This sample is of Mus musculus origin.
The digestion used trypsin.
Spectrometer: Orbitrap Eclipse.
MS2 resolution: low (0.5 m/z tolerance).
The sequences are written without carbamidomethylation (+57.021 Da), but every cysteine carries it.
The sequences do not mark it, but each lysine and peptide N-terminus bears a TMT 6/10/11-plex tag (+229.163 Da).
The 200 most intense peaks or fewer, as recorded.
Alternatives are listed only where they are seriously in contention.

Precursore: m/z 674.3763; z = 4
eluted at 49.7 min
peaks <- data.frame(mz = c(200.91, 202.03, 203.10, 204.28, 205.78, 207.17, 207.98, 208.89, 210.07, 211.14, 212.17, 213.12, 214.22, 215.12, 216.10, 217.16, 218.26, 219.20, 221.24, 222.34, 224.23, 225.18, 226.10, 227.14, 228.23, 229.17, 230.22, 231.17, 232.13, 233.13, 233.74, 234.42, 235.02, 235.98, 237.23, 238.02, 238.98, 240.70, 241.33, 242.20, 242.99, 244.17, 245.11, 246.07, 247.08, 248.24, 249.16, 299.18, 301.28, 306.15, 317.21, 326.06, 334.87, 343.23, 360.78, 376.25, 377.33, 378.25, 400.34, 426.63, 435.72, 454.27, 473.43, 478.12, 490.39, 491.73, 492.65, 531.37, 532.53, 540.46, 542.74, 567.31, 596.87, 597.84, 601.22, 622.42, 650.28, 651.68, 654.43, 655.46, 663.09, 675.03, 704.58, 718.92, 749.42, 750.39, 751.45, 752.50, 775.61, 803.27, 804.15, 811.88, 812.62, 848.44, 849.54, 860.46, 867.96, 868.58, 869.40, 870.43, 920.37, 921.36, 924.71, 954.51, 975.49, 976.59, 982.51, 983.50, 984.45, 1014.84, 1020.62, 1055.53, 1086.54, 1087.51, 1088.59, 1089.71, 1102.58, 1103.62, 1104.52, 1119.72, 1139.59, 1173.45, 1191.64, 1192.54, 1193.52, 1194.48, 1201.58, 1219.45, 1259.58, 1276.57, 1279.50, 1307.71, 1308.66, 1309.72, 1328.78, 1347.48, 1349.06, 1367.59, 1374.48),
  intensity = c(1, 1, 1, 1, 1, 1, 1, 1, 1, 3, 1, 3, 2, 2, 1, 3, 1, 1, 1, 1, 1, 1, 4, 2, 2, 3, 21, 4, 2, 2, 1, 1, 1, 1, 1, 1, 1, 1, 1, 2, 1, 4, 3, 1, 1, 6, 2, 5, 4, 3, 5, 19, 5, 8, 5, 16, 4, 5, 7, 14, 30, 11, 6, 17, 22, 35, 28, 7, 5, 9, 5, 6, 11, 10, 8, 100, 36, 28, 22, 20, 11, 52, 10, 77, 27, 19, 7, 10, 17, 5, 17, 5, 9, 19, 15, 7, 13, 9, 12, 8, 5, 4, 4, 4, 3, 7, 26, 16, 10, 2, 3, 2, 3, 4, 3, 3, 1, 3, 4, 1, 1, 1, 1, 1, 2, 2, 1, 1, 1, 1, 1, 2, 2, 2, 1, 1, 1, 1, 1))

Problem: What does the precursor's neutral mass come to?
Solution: By the relation M = (m/z − 1.00728) × 4, M is 2693.476 Da.

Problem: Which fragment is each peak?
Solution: y1 +K 376.25, y2 +N 490.39, y3 +C 650.28, y4 +V 749.42, y5 +V 848.44, y7 +QI 1089.71, b1 +A 301.28, b2 +V 400.34, b3 +M 531.37, b4 2+ +H 334.87, b5 2+ +S 378.25, b6 +N 869.40, b6 2+ 435.72, b7 +I 982.51, b7 2+ 491.73, b8 2+ +P 540.46, b9 2+ +L 596.87, b10 +D 1307.71, b10 2+ 654.43, b14 2+ 867.96, a7 954.51, y1 M+1 377.33, b6 M+1 870.43, b7 M+1 983.50

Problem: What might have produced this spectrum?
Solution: AVMHSNIPLDQLGQIVVCNK
Reliability: very high
Also possible: none in contention

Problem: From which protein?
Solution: Mucin-2 (Muc2, Q80Z19), residues 2915 to 2934.

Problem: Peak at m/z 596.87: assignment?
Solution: The peak at m/z 596.87 is b9 2+: the first 9 residues (AVMHSNIPL), charge 2+.